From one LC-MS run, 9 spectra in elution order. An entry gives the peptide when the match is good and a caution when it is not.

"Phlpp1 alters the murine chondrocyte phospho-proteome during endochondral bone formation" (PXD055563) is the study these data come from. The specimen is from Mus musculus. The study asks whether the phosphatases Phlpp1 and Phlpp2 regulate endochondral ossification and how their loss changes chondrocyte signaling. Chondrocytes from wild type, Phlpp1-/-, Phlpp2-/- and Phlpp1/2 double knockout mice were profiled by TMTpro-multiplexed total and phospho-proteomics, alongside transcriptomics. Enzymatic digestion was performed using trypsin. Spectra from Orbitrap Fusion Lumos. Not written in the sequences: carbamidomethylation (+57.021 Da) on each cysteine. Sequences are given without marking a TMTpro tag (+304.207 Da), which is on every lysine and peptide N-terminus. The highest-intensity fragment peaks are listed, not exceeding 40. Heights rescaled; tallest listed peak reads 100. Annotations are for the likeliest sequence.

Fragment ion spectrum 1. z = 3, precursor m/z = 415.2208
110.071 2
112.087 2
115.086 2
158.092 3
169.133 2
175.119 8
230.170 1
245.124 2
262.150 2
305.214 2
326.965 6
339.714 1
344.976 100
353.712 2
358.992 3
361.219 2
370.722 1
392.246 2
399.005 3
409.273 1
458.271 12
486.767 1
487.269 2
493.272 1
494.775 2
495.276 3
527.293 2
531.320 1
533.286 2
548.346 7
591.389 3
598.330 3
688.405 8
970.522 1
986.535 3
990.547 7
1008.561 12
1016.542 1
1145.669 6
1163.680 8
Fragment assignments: 112.087 is imm. R-NH3; 158.092 is y1-NH3; 175.119 is y1; 245.124 is y2-NH3; 262.150 is y2; 305.214 is cleaved tag; 361.219 is y3; 392.246 is b1; 458.271 is y4; 527.293 is y5-H3PO4; 531.320 is b2-NH3; 548.346 is b2; 591.389 is a3; 598.330 is y6-H3PO4; 688.405 is b4-H3PO4
Possible sequences: {"SRAS(+79.97)PVSR": "99%"}
Mods: phosphorylation on S4
Formula: C42[13C]7H88N15[15N]2O18P
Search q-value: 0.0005
Stretches of unproven order: A3-S4

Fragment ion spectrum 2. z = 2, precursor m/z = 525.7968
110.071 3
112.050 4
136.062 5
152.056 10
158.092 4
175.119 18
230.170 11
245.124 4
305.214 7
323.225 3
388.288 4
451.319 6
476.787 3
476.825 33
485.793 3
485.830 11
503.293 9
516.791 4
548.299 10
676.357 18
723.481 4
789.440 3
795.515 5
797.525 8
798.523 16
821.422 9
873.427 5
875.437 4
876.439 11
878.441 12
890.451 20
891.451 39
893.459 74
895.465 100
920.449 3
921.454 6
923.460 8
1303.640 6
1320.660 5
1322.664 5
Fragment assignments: 158.092 is y1-NH3; 175.119 is y1; 245.124 is y2-NH3; 305.214 is cleaved tag; 503.293 is y4; 516.791 is prec-H2O²⁺; 548.299 is b3; 676.357 is b4; 789.440 is b5
Possible sequences: {"GGEQISR": "90%"}
Mods: only the fixed ones
Formula: C37[13C]7H76N12[15N]2O15
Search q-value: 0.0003
Stretches of unproven order: G1-E3

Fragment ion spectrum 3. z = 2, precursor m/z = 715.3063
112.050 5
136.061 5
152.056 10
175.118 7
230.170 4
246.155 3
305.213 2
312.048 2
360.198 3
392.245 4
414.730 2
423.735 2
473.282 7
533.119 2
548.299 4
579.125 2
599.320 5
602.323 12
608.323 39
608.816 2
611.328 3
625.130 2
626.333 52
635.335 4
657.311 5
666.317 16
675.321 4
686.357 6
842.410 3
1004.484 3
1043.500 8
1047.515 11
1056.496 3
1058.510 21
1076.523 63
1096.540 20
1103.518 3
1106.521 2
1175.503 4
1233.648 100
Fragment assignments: 175.118 is y1; 246.155 is y2; 305.213 is cleaved tag; 360.198 is y3; 392.245 is b1; 473.282 is y4; 548.299 is b3-H3PO4; 599.320 is y6-H3PO4; 635.335 is b4-H3PO4; 666.317 is prec-H3PO4²⁺; 686.357 is y7-H3PO4
Possible sequences: {"SSS(+79.97)SGS(+79.97)LNAR": "45%", "SS(+79.97)SSGS(+79.97)LNAR": "35%"}
These differ only in where the modification sits.

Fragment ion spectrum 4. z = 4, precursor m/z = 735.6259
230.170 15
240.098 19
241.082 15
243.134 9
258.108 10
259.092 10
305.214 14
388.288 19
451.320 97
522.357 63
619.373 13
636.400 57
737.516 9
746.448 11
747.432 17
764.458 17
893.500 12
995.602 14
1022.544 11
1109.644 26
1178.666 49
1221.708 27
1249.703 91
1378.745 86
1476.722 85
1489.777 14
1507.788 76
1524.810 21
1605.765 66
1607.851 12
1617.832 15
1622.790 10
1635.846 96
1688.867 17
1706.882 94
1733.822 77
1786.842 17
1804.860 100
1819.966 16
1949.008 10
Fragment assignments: 240.098 is int(EQ-H2O); 241.082 is int(EE-H2O); 243.134 is int(LE); 258.108 is int(EQ); 259.092 is int(EE); 305.214 is cleaved tag; 451.320 is y1; 522.357 is y2; 619.373 is y3-NH3; 636.400 is y3; 737.516 is b1; 746.448 is y4-H2O; 747.432 is y4-NH3; 764.458 is y4; 893.500 is y5; 995.602 is b3; 1022.544 is y6; 1109.644 is b4; 1178.666 is b5-H3PO4; 1249.703 is b6-H3PO4; 1378.745 is b7-H3PO4; 1476.722 is b7; 1507.788 is b8-H3PO4; 1605.765 is b8; 1635.846 is b9-H3PO4; 1706.882 is b10-H3PO4; 1733.822 is b9; 1786.842 is b10-H2O; 1804.860 is b10; 1819.966 is b11-H3PO4; 1949.008 is b12-H3PO4
Possible sequences: {"KEENS(+79.97)AEEQALEEQNAK": "99%"}
Mods: phosphorylation on S5
Formula: C102[13C]21H203N26[15N]6O47P
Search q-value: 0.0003
Stretches of unproven order: S5-E7

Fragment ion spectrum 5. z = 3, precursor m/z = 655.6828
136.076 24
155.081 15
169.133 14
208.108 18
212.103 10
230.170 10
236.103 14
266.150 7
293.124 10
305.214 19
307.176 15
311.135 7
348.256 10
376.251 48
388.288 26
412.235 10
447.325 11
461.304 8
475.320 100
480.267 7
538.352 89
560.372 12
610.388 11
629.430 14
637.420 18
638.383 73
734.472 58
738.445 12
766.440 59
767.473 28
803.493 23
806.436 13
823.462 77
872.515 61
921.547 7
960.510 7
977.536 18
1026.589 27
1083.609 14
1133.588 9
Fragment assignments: 136.076 is imm. Y; 155.081 is int(GP); 212.103 is int(GPG); 305.214 is cleaved tag; 348.256 is a1; 376.251 is b1; 447.325 is a2; 475.320 is b2; 538.352 is y2; 610.388 is a3; 629.430 is int(PVK); 637.420 is y3; 638.383 is b3; 734.472 is y4; 738.445 is a4; 766.440 is b4; 803.493 is y5-H3PO4; 806.436 is b5-NH3; 823.462 is b5; 960.510 is b7-NH3; 977.536 is b7; 1133.588 is b9-H3PO4
Possible sequences: {"AVYQGPGSS(+79.97)PVKS": "90%", "AVYQGPGS(+79.97)SPVKS": "5%"}
These differ only in where the modification sits.
Mods: phosphorylation on S9
Formula: C72[13C]14H140N17[15N]4O28P
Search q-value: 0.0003
Stretches of unproven order: P6-G7, S8-S9, K12-S13

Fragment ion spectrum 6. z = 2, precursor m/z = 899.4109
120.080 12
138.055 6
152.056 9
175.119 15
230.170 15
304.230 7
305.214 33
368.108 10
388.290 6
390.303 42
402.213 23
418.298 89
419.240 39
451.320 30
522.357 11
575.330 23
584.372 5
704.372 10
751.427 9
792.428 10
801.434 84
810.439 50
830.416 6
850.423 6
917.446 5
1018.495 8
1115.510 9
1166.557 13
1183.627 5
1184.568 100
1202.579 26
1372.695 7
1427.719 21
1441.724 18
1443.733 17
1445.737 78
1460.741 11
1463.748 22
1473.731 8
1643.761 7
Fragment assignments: 120.080 is imm. F; 175.119 is y1; 305.214 is cleaved tag; 390.303 is a1; 402.213 is y3-NH3; 418.298 is b1; 419.240 is y3; 575.330 is y5; 584.372 is b3-H3PO4; 704.372 is y6; 830.416 is y8-H3PO4; 850.423 is prec-H3PO4²⁺; 917.446 is y9-H3PO4; 1018.495 is y10-H3PO4
Possible sequences: {"LPS(+79.97)TSGS(+79.97)EGVPFR": "80%", "LPS(+79.97)TS(+79.97)GSEGVPFR": "15%"}
These differ only in where the modification sits.

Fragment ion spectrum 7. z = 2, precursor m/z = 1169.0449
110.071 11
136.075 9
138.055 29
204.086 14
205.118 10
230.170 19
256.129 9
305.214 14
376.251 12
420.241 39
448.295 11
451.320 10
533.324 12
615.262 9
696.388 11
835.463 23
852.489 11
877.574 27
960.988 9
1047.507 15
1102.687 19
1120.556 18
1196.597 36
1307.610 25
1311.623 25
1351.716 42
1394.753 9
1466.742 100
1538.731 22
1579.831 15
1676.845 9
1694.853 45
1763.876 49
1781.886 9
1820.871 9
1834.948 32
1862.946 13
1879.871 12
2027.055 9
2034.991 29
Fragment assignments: 136.075 is imm. Y; 205.118 is y2; 305.214 is cleaved tag; 420.241 is b1; 533.324 is b2; 615.262 is int(PLSSDD); 696.388 is b3; 835.463 is b4-NH3; 852.489 is b4; 1351.716 is b9; 1466.742 is b10; 1579.831 is b11; 1676.845 is b12-H2O; 1694.853 is b12; 1763.876 is b13-H3PO4; 1862.946 is b14-H3PO4; 2034.991 is b16-H3PO4
Possible sequences: {"DLYRPLSSDDLDS(+79.97)VGDSV": "95%", "DLYRPLSSDDLDSVGDS(+79.97)V": "5%"}
These differ only in where the modification sits.
Mods: phosphorylation on S13
Formula: C90[13C]7H155N22[15N]2O40P
Stretches of unproven order: P5-D9, S13-D16, S17-V18

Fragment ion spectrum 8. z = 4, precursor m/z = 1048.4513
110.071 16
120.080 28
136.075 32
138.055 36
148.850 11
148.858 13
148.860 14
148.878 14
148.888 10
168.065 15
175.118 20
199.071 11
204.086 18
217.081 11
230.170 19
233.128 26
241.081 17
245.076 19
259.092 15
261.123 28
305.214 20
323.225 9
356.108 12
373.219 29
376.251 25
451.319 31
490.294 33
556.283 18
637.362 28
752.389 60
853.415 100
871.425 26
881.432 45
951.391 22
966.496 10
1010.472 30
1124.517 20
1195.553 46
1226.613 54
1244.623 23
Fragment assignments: 120.080 is imm. F; 136.075 is imm. Y; 175.118 is y1; 217.081 is int(DE-CO); 233.128 is int(PY-CO); 241.081 is int(EE-H2O); 245.076 is int(DE); 259.092 is int(EE); 261.123 is int(PY); 305.214 is cleaved tag; 373.219 is y3; 376.251 is b1; 490.294 is b2; 556.283 is y5-H3PO4; 637.362 is b3; 752.389 is b4; 853.415 is y8-H3PO4; 881.432 is b5; 951.391 is y8; 966.496 is y9-H3PO4; 1010.472 is b6; 1124.517 is b7; 1195.553 is b8; 1226.613 is y11-H3PO4
Possible sequences: {"ANFDEENAYFEDEEEDSSNVDLPYIPAENS(+79.97)PTR": "90%"}
Mods: phosphorylation on S30
Formula: C171[13C]7H258N41[15N]2O72P
Stretches of unproven order: Y9-I25, P26-S30, P31-T32

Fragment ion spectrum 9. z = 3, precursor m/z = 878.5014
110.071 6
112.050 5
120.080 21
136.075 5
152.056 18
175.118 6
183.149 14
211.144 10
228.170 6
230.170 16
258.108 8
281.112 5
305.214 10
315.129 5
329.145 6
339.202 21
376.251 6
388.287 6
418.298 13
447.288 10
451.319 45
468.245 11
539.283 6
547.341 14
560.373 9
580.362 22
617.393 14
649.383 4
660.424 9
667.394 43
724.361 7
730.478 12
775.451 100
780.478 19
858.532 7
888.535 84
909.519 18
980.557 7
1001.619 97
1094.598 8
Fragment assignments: 183.149 is int(LP-CO); 211.144 is int(LP); 258.108 is int(QE); 305.214 is cleaved tag; 315.129 is int(EAN); 329.145 is int(QEA); 339.202 is int(PLQ); 418.298 is b1; 451.319 is y1; 468.245 is int(PLQE); 539.283 is int(PLQEA); 547.341 is b2; 580.362 is y2; 649.383 is y3-H2O; 660.424 is b3; 667.394 is y3; 775.451 is b4; 780.478 is y4; 888.535 is b5; 909.519 is y5; 980.557 is y6; 1001.619 is b6; 1094.598 is y7
Possible sequences: {"LELDILPLQEANAELSEK": "99%"}
Mods: only the fixed ones
Formula: C105[13C]14H199N23[15N]4O38
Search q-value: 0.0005
Stretches of unproven order: P7-A11